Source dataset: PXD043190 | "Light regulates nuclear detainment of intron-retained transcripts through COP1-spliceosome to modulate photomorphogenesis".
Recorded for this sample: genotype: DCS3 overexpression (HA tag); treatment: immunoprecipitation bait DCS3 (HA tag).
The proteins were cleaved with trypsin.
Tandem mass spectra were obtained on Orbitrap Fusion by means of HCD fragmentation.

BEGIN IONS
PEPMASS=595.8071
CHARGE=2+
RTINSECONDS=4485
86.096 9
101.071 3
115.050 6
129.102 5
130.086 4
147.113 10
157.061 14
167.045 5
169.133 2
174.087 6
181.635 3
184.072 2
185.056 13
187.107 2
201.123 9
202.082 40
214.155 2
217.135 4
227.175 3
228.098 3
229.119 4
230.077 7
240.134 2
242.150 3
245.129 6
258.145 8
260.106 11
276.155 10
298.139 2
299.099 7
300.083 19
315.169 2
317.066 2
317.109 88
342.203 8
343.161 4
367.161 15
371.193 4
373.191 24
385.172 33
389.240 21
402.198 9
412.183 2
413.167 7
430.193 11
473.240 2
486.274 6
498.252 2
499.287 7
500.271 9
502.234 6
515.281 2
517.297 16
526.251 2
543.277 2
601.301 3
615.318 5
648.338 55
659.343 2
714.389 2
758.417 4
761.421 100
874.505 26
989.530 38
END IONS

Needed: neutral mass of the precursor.
First m/z − 1.00728, then × 2: 1189.600 Da.

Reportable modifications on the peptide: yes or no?
None to report.

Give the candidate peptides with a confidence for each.
* SNDILMQLEK (confidence 99%)

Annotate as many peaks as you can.
86.096 is imm L/I, 101.071 is imm Q, 129.102 is y1-H2O, 130.086 is y1-NH3, 147.113 is y1, 174.087 is a2, 184.072 is b2-H2O, 185.056 is b2-NH3, 201.123 is DI-CO internal, 202.082 is b2, 214.155 is QL-CO internal, 227.175 is IL internal, 229.119 is DI internal, 230.077 is ND internal, 242.150 is QL internal, 258.145 is y2-H2O, 260.106 is MQ internal, 276.155 is y2, 299.099 is b3-H2O, 300.083 is b3-NH3, 317.109 is b3, 342.203 is DIL internal, 343.161 is NDI internal, 371.193 is QLE internal, 373.191 is LMQ internal, 389.240 is y3, 402.198 is a4, 412.183 is b4-H2O, 413.167 is b4-NH3, 430.193 is b4, 473.240 is DILM internal, 486.274 is ILMQ internal, 499.287 is y4-H2O, 500.271 is y4-NH3, 502.234 is MQLE internal, 515.281 is a5, 517.297 is y4, 526.251 is b5-NH3, 543.277 is b5, 648.338 is y5, 761.421 is y6, 874.505 is y7, 989.530 is y8

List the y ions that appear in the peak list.
y1, y2, y3, y4, y5, y6, y7 and y8.

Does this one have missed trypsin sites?
The peptide contains none.

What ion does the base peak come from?
The signal at m/z 761.421 is annotated y6: the last 6 residues (LMQLEK), charge 1+.